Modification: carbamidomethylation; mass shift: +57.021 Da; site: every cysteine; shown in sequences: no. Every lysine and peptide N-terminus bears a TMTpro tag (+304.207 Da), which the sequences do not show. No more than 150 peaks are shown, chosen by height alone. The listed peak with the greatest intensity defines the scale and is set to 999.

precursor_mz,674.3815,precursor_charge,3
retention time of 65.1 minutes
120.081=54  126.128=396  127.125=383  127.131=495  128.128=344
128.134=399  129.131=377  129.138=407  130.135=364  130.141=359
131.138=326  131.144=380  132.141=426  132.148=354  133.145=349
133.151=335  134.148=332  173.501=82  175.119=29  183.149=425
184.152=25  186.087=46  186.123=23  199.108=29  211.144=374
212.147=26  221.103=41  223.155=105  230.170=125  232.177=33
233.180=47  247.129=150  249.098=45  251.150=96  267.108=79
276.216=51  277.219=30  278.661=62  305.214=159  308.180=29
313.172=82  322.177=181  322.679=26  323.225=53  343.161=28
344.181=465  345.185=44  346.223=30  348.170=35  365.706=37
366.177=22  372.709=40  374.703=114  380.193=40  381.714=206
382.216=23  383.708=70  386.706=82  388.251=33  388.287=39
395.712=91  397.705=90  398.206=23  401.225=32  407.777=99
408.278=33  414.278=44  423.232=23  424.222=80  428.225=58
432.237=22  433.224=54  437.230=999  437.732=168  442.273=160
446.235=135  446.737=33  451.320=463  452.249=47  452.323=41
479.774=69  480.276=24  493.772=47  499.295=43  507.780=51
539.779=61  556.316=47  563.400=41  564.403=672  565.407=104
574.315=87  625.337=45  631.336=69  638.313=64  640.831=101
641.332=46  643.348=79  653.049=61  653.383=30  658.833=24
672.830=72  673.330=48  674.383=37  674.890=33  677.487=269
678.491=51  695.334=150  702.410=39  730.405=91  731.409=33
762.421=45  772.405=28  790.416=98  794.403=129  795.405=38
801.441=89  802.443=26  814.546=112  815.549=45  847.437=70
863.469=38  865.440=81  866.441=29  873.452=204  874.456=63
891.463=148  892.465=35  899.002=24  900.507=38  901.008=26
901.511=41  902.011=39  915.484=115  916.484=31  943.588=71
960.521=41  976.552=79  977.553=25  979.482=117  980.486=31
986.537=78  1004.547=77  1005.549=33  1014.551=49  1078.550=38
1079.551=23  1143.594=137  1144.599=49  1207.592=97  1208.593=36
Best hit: M[Oxidation]ADGVANVEHILK
ID confidence: 0.99
Share of listed intensity explained: 57%
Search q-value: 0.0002
Protein: 5'-nucleotidase (Nt5c3a, A6K120)
Peak assignments:
126.128  tag reporter
127.125  tag reporter
127.131  tag reporter
128.128  tag reporter
128.134  tag reporter
129.131  tag reporter
129.138  tag reporter
130.135  tag reporter
130.141  tag reporter
131.138  tag reporter
131.144  tag reporter
132.141  tag reporter
132.148  tag reporter
133.145  tag reporter
133.151  tag reporter
134.148  tag reporter
305.214  cleaved tag
343.161  internal NVE
366.177  internal VEH
380.193  internal EHI
407.777  y4++
408.278  y4++ iso1
451.320  y1+
452.249  b1+
452.323  y1+ iso1
564.403  y2+
565.407  y2+ iso1
574.315  b3-CH4SO+
631.336  b4-CH4SO+
638.313  b3+
653.049  prec-CH4SO+++
653.383  prec-CH4SO+++ iso1
674.383  prec+++
677.487  y3+
678.491  y3+ iso1
695.334  b4+
730.405  b5-CH4SO+
731.409  b5-CH4SO+ iso1
794.403  b5+
795.405  b5+ iso1
801.441  b6-CH4SO+
802.443  b6-CH4SO+ iso1
814.546  y4+
815.549  y4+ iso1
847.437  b6-H2O+
865.440  b6+
866.441  b6+ iso1
915.484  b7-CH4SO+
916.484  b7-CH4SO+ iso1
943.588  y5+
979.482  b7+
980.486  b7+ iso1
1014.551  b8-CH4SO+
1078.550  b8+
1079.551  b8+ iso1
1143.594  b9-CH4SO+
1144.599  b9-CH4SO+ iso1
1207.592  b9+
1208.593  b9+ iso1

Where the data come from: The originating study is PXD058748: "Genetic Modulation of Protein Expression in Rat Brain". The sample was sourced from Rattus norvegicus. Experimental condition: material: whole brain. Cleaved with trypsin. The instrument was Orbitrap Fusion, and the fragmentation method was HCD.